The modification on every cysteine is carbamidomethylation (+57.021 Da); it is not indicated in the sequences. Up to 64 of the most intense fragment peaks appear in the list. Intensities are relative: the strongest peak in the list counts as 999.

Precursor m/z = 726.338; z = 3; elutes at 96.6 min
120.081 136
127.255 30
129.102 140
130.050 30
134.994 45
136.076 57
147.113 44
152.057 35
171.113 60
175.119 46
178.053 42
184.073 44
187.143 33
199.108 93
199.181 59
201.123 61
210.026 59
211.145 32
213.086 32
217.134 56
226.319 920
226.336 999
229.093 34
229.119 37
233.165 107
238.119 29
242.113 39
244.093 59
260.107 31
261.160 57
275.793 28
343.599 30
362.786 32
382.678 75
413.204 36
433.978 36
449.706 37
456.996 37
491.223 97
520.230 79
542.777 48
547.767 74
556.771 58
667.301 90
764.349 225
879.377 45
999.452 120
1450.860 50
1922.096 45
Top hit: DPLSPFAVGGEDLDPFGCQR 0.90
Modified residues: only the fixed ones; Monoisotopic mass: 2175.9895 Da; Matched intensity: 16%; Cleavages seen: 7 of 19; Organism: Rattus norvegicus; Neutral mass: 2175.992 Da; Stretches of unproven order: D1-P2, L3-S4, P5-L13, G17-Q19
Peak assignments:
120.081 136 imm. F
127.255 30 none
129.102 140 none
130.050 30 none
134.994 45 none
136.076 57 none
147.113 44 none
152.057 35 none
171.113 60 none
175.119 46 y1
178.053 42 none
184.073 44 none
187.143 33 none
199.108 93 none
199.181 59 none
201.123 61 none
210.026 59 none
211.145 32 none
213.086 32 b2
217.134 56 none
226.319 920 none
226.336 999 none
229.093 34 none
229.119 37 none
233.165 107 none
238.119 29 none
242.113 39 none
244.093 59 none
260.107 31 none
261.160 57 none
275.793 28 none
343.599 30 none
362.786 32 none
382.678 75 y6(2+)
413.204 36 b4
433.978 36 none
449.706 37 none
456.996 37 none
491.223 97 none
520.230 79 y4
542.777 48 none
547.767 74 none
556.771 58 none
667.301 90 y5
764.349 225 y6
879.377 45 y7
999.452 120 none
1450.860 50 none
1922.096 45 none

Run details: Organism of origin: Rattus norvegicus. Recorded for this sample: strain: Brown Norway; material: visual cortex. Enzyme used for proteolysis: trypsin. These spectra were measured on Orbitrap Exploris 480.